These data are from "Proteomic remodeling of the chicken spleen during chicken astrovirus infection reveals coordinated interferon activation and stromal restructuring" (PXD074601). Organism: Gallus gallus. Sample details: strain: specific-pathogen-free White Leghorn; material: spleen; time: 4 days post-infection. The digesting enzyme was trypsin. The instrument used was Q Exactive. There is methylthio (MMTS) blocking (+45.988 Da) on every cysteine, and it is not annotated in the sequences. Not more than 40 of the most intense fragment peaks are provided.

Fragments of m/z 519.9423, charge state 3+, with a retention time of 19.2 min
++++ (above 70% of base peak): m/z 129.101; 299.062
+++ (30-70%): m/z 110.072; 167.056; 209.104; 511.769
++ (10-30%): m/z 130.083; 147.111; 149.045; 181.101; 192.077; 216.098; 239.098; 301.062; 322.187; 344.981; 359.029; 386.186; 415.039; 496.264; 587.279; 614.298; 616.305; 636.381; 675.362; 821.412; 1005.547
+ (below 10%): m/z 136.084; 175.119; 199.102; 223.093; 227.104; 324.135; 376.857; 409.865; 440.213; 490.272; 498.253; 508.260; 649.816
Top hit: HLLEWGADPHALAK (prob. 0.60); alternatively GFFRSVFYRSYK selected as M+1 (prob. 0.05)
The fragments do not clearly separate these candidates.
Observed mass: 1556.805 Da
Fragment assignments (best match): y(1) = 147.111 | y(6) = 636.381 | b(11)^2+ = 614.298 | y(1)-H2O = 129.101 | immonium H = 110.072